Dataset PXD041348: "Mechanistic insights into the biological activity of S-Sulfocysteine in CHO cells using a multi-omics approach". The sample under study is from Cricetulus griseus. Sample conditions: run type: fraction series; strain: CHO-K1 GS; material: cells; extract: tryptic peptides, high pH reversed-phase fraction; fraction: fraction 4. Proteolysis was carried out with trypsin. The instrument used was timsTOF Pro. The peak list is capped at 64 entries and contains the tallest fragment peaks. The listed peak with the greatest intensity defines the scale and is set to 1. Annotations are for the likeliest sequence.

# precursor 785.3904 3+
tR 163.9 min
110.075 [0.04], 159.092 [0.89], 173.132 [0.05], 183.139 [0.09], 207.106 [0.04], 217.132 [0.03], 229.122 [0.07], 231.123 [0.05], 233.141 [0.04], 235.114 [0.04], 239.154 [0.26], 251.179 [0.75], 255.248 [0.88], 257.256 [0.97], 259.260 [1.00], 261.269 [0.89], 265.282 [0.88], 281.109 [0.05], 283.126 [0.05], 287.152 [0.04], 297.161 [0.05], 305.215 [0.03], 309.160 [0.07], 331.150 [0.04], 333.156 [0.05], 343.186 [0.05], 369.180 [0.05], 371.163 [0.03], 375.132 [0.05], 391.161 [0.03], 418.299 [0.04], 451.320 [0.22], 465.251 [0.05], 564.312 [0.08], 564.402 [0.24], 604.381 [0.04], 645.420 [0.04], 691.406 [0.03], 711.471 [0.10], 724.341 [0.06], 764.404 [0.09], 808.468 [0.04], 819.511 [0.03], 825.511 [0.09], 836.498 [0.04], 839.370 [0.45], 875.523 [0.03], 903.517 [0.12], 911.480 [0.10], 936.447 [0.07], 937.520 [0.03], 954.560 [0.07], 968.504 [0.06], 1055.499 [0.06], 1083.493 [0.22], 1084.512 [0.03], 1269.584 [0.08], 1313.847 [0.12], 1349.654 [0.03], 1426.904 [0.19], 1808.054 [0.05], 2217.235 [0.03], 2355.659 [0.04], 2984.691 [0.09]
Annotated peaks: y1 +K(tmtpro) (451.320); y2 +I (564.402); y3 +F (711.471); y4 +N (825.511); y5 +E (954.560); b1 +(tmtpro)-C(cam) (465.251); b2 +V (564.312); b3 +C(cam) (724.341); b4 +D (839.370); b6 +PF (1083.493); b7 +W (1269.584); y5-NH3 (937.520); y12-H2O^2+ (936.447); a6 (1055.499); internal-VC(cam)D (375.132); internal-ENF (391.161); imm. W (159.092); whole tag (305.215)
Plausible peptides:
1. (tmtpro)-C(cam)VC(cam)DPFWMENFIK(tmtpro) [99%]
Calculated mass: 2353.1554 Da
Intensity explained: 26%
Cleavages seen: 11 of 12
Measured neutral mass: 2353.149 Da